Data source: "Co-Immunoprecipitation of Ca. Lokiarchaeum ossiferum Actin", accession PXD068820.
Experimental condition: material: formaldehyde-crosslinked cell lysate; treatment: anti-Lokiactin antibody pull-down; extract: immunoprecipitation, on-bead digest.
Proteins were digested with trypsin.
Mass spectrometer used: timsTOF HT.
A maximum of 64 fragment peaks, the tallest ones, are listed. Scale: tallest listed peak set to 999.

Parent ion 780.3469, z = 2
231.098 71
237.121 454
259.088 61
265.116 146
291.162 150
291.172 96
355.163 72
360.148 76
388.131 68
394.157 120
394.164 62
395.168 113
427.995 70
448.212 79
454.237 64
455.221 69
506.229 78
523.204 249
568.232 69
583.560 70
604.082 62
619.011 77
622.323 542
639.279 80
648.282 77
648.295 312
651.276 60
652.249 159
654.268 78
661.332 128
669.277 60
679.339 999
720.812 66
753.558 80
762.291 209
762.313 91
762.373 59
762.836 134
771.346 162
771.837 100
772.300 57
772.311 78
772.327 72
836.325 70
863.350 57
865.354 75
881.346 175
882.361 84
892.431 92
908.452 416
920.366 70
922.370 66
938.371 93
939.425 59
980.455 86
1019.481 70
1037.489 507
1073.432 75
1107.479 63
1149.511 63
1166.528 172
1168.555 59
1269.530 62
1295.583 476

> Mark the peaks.
y3+ (291.162), y4+ (454.237), y6+ (622.323), y7+ (679.339), y9+ (908.452), y10+ (1037.489), y11+ (1166.528), y12+ (1295.583), y12++ (648.295), b2+ (265.116), b3+ (394.164), b4+ (523.204), b5+ (652.249), b7+ (881.346), b8+ (938.371), b11+ (1269.530), y7-H2O+ (661.332), y8-H2O+ (762.373), y10-H2O+ (1019.481), y11-NH3+ (1149.511), y12-H2O++ (639.279), y13-H2O++ (720.812), b6-H2O+ (762.291), b7-H2O+ (863.350), b8-H2O+ (920.366), a2+ (237.121), precursor-H2O++ (771.346), precursor-NH3++ (771.837)

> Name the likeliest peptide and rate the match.
TYEEEQTGPAYSGK, 99%

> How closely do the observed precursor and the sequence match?
m/z calculated: 780.3466. Resulting error: +0.3 ppm.

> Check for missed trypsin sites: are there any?
None.

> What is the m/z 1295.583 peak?
The annotation at m/z 1295.583 is y12+, which stands for the last 12 residues (EEEQTGPAYSGK), charge 1+.